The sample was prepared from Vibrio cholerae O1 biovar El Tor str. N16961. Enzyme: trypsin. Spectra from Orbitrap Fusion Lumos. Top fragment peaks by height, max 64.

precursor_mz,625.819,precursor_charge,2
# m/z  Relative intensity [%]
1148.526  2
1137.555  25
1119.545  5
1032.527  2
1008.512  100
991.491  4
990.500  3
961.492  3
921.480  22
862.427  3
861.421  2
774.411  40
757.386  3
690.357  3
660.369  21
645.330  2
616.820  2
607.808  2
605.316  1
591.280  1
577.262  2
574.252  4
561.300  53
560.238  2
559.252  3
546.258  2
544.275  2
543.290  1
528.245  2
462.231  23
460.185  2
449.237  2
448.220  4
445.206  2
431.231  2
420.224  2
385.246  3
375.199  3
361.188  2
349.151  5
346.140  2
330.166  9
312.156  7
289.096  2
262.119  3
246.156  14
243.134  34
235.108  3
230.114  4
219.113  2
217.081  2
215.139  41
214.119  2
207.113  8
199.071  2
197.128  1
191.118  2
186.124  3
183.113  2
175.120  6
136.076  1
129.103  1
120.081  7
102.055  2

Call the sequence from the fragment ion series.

The precursor is at m/z 625.819, its charge is 2+, and its neutral mass is 1249.623 Da.

y ions: C-terminus first, starting mass water plus a proton (19.018):
y1 175.120: +156.102 = R
y2 246.156: +71.036 = A
y3 375.199: +129.043 = E
y4 462.231: +87.032 = S
y5 561.300: +99.069 = V
y6 660.369: +99.069 = V
y7 774.411: +114.042 = N
y8 921.480: +147.069 = F
y9 1008.512: +87.032 = S
y10 1137.555: +129.043 = E
The whole peptide (MH+) lies 113.08 above the last y ion, matching L/I

b ladder, read from the N-terminal end, beginning with a proton (1.007):
b2 243.134: +242.127 = perhaps E + L/I, or K + N (order unknown)
b3 330.166: +87.032 = S
b5 591.280: +261.114 = perhaps F + N (order unknown)

IESFNVVSEAR matches; calculated mass 1249.630 Da. Note that the steps do not separate L from I.

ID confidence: 99%
Peak annotations:
mz,ion
102.055,E immonium
120.081,F immonium
175.120,y1
186.124,internal NV-CO
199.071,internal ES-H2O
207.113,internal SF-CO
214.119,internal NV
215.139,a2
217.081,internal ES
235.108,internal SF
243.134,b2
246.156,y2
262.119,internal FN
312.156,b3-H2O
330.166,b3
349.151,internal SFN
361.188,internal FNV
375.199,y3
445.206,y4-NH3
448.220,internal SFNV
462.231,y4
543.290,y5-H2O
544.275,y5-NH3
561.300,y5
574.252,b5-NH3
591.280,b5
616.820,prec-H2O^2+
660.369,y6
757.386,y7-NH3
774.411,y7
921.480,y8
990.500,y9-H2O
991.491,y9-NH3
1008.512,y9
1119.545,y10-H2O
1137.555,y10